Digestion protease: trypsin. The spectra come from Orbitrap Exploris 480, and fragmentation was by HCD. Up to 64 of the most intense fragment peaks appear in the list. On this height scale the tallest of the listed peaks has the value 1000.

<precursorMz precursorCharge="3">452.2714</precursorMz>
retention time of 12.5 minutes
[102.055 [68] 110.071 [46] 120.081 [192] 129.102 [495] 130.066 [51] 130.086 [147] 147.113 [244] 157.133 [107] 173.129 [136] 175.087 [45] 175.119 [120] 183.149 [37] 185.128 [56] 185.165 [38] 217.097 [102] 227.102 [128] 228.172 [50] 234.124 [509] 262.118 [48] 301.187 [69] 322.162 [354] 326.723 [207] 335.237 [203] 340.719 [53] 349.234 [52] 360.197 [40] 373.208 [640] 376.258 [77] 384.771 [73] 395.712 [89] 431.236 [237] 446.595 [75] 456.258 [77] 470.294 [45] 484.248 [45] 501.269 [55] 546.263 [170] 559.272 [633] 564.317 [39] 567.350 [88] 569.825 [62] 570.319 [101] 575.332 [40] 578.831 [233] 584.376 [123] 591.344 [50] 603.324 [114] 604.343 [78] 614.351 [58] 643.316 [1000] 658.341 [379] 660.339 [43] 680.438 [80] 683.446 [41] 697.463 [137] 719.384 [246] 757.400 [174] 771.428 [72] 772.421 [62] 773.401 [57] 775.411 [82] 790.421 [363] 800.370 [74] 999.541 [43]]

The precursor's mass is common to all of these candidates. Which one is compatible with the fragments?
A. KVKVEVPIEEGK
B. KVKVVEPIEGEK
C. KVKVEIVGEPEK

C (KVKVEIVGEPEK).

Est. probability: 99%
Ion assignments: 102.055 = imm(E), 129.102 = y1-H2O, 130.066 = y2-NH3++, 130.086 = y1-NH3, 147.113 = y1, 228.172 = b2, 340.719 = b6-NH3++, 349.234 = b6++, 373.208 = y3, 446.595 = prec-NH3+++, 470.294 = int. KVEI, 484.248 = y4-H2O, 559.272 = y5, 564.317 = y10++, 567.350 = b5-NH3, 584.376 = b5, 658.341 = y6, 680.438 = b6-NH3, 697.463 = b6, 771.428 = y7, 999.541 = y9
Another precursor seems to contribute: LADRFPGK (2+, m/z 452.26): 185.128 = b2, 301.187 = y3, 456.258 = b4, 603.324 = b5, 719.384 = y6, 757.400 = b7, 790.421 = y7